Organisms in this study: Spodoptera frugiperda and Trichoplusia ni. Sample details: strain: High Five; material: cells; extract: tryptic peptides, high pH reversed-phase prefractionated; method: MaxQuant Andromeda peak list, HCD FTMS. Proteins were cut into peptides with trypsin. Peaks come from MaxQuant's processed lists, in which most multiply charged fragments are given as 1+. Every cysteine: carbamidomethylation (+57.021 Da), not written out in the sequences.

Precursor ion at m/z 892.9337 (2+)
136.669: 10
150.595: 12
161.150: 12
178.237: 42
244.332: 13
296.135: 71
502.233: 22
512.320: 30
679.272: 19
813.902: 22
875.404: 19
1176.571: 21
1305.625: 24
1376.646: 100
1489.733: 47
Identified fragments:
679.272: y5
1176.571: y9
1376.646: y11
1489.733: y12
813.902: y13²⁺
296.135: b3
Rank 1: SAHLAELQQKEDEMR - 0.90
Modified residues: none
Calculated monoisotopic mass: 1783.8523 Da
Share of listed intensity explained: 60%
Bonds covered: 5 of 14
Observed mass: 1783.853 Da